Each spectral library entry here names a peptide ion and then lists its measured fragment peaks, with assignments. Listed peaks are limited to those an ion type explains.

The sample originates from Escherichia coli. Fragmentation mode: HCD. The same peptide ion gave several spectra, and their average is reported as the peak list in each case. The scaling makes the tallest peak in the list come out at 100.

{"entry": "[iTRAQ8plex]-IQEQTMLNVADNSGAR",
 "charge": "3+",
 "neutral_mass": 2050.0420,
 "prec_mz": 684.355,
 "mass_to_charge": [101.072, 102.055, 104.053, 175.120, 228.135, 305.210, 418.294, 504.254, 546.354, 619.281, 675.387, 690.319, 789.383, 803.454, 886.512, 903.430, 1016.521, 1017.522, 1035.547],
 "rel_int": [40, 20, 66, 49, 18, 34, 86, 61, 52, 33, 47, 100, 29, 31, 29, 58, 24, 25, 24],
 "ion": ["immonium Q", "immonium E", "immonium M", "y1", "internal LN", "cleaved tag", "b1", "y5", "b2", "y6", "b3", "y7", "y8", "b4", "b5-H2O", "y9", "y10", "b6-H2O", "b6"]}
P(correct): 99%

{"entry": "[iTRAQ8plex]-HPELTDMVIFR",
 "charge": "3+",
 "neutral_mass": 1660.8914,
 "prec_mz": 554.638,
 "mass_to_charge": [104.054, 110.072, 175.120, 199.109, 221.639, 227.104, 305.163, 305.212, 322.190, 334.688, 340.189, 414.277, 435.275, 442.272, 499.269, 534.345, 665.386, 780.414, 881.462, 994.546, 1123.590],
 "rel_int": [15, 100, 47, 72, 25, 83, 15, 27, 11, 35, 13, 50, 13, 91, 13, 13, 42, 23, 38, 37, 19],
 "ion": ["immonium M", "immonium H", "y1", "internal PE-CO", "b1++", "internal PE", "y2-NH3", "cleaved tag", "y2", "b3++", "internal PEL", "a1", "y3", "b1", "b6++", "y4", "y5", "y6", "y7", "y8", "y9"]}
P(correct): 99%

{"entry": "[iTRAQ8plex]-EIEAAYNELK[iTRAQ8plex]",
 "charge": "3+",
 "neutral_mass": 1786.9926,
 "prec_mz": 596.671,
 "mass_to_charge": [102.056, 136.077, 226.084, 244.095, 278.116, 305.212, 434.256, 451.319, 564.405, 676.386, 747.423, 790.466, 807.492, 818.461, 981.527],
 "rel_int": [19, 100, 7, 9, 9, 16, 35, 63, 22, 34, 35, 6, 6, 38, 6],
 "ion": ["immonium E", "immonium Y", "internal NE-H2O", "internal NE", "internal YN", "cleaved tag", "b1", "y1", "y2", "b3", "b4", "y4-NH3", "y4", "b5", "b6"]}
P(correct): 99%